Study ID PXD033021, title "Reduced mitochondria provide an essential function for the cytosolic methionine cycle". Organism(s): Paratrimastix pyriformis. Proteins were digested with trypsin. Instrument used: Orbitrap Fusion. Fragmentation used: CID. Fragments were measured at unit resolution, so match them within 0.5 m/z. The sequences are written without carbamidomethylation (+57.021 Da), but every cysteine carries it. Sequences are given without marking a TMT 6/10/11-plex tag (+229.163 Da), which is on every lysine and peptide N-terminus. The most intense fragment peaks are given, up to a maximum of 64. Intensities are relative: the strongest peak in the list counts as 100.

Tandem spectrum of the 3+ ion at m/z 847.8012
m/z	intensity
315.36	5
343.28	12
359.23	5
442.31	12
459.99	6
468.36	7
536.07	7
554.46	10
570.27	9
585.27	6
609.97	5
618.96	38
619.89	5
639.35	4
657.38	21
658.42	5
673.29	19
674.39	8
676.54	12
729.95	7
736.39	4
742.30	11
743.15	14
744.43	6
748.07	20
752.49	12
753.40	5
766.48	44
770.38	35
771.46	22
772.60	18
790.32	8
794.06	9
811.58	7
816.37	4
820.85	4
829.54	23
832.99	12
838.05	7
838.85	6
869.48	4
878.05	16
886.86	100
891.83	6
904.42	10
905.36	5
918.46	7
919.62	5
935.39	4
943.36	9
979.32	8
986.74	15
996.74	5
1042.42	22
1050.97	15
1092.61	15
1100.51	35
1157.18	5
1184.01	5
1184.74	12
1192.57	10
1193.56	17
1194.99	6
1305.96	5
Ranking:
  LVQSLPPPEDETAPPRPEALR	firm, 99%
Error: +0.6 ppm
Share of listed intensity explained: 52%
Bonds covered: 12 of 20
Protein: Nuclear pore complex protein (PAPYR_2969, A0ABQ8UNH9)
Location: 1272-1292
Organism: Paratrimastix pyriformis
Neutral mass: 2540.382 Da
Annotation: 315.36 is a1; 343.28 is b1; 359.23 is y3; 442.31 is b2; 468.36 is y8 2+; 554.46 is y10 2+; 570.27 is b3; 585.27 is y5; 618.96 is y11 2+; 639.35 is b4-H2O; 657.38 is b4; 658.42 is b4 iso1; 676.54 is y12 2+; 752.49 is b5-H2O; 770.38 is b5; 771.46 is b5 iso1; 838.05 is y15 2+; 886.86 is y16 2+; 918.46 is y8-NH3; 919.62 is y8-NH3 iso1; 935.39 is y8; 943.36 is y17 2+; 979.32 is b16 2+; 986.74 is y18 2+; 1050.97 is y19 2+; 1100.51 is y20 2+